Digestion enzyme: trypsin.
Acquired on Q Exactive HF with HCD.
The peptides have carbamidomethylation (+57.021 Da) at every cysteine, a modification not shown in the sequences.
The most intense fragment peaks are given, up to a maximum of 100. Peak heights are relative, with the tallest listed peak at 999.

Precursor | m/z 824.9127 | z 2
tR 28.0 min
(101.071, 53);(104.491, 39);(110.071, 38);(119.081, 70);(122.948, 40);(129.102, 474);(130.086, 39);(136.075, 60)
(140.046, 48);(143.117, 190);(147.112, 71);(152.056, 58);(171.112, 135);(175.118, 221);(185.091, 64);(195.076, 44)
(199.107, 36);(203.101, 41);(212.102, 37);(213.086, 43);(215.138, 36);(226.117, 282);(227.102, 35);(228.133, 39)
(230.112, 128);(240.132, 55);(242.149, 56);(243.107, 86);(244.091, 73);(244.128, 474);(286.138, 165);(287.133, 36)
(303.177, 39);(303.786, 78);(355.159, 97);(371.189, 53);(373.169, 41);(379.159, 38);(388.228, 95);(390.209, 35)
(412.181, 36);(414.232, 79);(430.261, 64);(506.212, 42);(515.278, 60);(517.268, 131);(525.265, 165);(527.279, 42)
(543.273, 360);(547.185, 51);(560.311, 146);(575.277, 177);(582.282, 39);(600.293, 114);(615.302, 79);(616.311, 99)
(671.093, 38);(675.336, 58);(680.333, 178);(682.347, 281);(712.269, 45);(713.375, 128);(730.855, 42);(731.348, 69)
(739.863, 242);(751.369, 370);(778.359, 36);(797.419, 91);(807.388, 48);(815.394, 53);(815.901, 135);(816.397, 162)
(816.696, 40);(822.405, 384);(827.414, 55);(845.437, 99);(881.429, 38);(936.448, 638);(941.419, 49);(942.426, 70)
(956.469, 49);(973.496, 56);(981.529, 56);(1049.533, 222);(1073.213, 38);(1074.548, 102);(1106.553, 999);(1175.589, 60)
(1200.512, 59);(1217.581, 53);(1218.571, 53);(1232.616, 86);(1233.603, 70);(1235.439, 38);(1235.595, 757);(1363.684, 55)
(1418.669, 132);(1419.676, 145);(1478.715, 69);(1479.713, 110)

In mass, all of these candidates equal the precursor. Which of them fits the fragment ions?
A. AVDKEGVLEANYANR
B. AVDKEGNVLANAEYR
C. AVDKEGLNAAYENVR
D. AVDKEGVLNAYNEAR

AVDKEGLNAAYENVR, candidate C.

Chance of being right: 99%
Peak labels: 136.075 (imm Y) | 143.117 (a_2) | 171.112 (b_2) | 175.118 (y_1) | 228.133 (int(LN)) | 244.091 (int(EN)) | 244.128 (int(DK)) | 286.138 (b_3) | 355.159 (int(DKE-H2O)) | 373.169 (int(DKE)) | 388.228 (y_3) | 414.232 (b_4) | 515.278 (a_5) | 517.268 (y_4) | 525.265 (y_9^2) | 543.273 (b_5) | 582.282 (b_6-H2O) | 600.293 (b_6) | 680.333 (y_5) | 682.347 (y_12^2) | 713.375 (b_7) | 730.855 (y_13-H2O^2) | 731.348 (y_13-NH3^2) | 739.863 (y_13^2) | 751.369 (y_6) | 815.901 (prec-H2O^2) | 816.397 (prec-NH3^2) | 822.405 (y_7) | 827.414 (b_8) | 881.429 (b_9-NH3) | 936.448 (y_8) | 1049.533 (y_9) | 1106.553 (y_10) | 1217.581 (y_11-H2O) | 1218.571 (y_11-NH3) | 1235.595 (y_11) | 1363.684 (y_12) | 1478.715 (y_13) | 1479.713 (y_13 iso1)